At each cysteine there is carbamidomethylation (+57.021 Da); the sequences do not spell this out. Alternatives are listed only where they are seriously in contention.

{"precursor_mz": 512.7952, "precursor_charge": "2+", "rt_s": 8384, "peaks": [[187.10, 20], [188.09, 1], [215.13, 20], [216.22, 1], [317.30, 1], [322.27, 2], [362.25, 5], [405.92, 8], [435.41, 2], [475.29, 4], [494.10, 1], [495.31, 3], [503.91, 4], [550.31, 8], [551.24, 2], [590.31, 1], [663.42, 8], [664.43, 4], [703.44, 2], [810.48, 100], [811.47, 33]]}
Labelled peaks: 322.27 is y2 | 550.31 is y4 | 663.42 is y5 | 810.48 is y6 | 405.92 is y6++ | 215.13 is b2 | 362.25 is b3 | 475.29 is b4 | 590.31 is b5 | 703.44 is b6 | 187.10 is a2 | 503.91 is precursor-H2O++ | 551.24 is y4 isotope | 664.43 is y5 isotope | 811.47 is y6 isotope
ID: TIFLDIFR
Match probability: 99%
Alternative assignments: none
Molecular formula: C50H77N11O12; Monoisotopic mass: 1023.5753 Da; Mass error: +0.5 ppm; Residues the ladder does not order: T1-I2, F7-R8

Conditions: Species: Magallana gigas. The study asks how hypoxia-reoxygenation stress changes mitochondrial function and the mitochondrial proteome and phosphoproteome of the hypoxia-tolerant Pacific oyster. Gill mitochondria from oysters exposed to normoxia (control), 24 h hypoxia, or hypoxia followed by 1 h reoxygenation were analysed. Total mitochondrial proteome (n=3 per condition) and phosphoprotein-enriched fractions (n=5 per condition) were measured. Sample conditions: material: gill mitochondria; extract: phosphoprotein-enriched mitochondrial proteins. Proteins were cut into peptides with trypsin. Ions fragmented via CID. Low-resolution MS/MS; allow 0.5 m/z on fragment masses.